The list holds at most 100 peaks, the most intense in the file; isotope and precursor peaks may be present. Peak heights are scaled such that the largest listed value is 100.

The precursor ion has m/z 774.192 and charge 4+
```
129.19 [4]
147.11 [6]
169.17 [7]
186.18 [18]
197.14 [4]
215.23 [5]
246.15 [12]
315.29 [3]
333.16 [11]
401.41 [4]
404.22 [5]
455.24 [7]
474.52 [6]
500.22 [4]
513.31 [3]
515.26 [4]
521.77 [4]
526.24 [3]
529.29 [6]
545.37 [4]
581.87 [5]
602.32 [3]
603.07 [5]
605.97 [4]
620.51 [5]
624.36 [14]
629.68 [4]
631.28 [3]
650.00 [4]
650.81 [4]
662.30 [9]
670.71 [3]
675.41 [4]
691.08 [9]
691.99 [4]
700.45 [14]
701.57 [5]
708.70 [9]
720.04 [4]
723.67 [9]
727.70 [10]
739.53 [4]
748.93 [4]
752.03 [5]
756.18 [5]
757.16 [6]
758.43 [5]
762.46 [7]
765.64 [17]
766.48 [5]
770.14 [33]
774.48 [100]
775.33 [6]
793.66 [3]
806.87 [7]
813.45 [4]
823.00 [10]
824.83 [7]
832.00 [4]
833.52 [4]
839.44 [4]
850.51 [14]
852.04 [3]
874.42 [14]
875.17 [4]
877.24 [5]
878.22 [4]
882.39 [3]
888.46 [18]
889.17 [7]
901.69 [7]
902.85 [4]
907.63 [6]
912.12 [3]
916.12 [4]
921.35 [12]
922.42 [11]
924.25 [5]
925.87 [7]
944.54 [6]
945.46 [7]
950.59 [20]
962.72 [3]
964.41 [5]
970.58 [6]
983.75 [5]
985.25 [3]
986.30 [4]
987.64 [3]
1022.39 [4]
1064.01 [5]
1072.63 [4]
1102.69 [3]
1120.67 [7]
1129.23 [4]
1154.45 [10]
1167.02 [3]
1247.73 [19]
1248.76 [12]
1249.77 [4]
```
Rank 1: GQFVLNQPIKTLGLHTVPVTLHPEVEVK 99%
Matched intensity: 30% | Backbone bonds with an ion: 13 of 27 | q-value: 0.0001 | Protein: Large ribosomal subunit protein bL9 (rplI, A9W8G1) | Position in protein: 112-139 | Species: Methylorubrum extorquens | Residues the ladder does not order: G1-Q2, N6-Q7, P8-K10, T11-V17, P18-V19, P23-E26
Fragment matches: 147.11 y1; 246.15 y2; 700.45 y6; 950.59 y8; 1247.73 y11; 624.36 y11++; 985.25 y18++; 1154.45 y21++; 850.51 y23+++; 888.46 y24+++; 921.35 y25+++; 186.18 b2; 333.16 b3; 545.37 b5; 924.25 b17++; 1022.39 b19++; 1072.63 b20++; 1129.23 b21++; 129.19 y1-H2O; 404.22 a4; 874.42 b16++ or b24+++; 701.57 y6 M+1; 1248.76 y11 M+1

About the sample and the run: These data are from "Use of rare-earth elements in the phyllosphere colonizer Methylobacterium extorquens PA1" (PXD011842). The sample under study is from Methylorubrum extorquens PA1. Digestion was done with trypsin. Which instrument and fragmentation? Orbitrap Fusion and HCD. Fragments were measured at unit resolution, so match them within 0.5 m/z.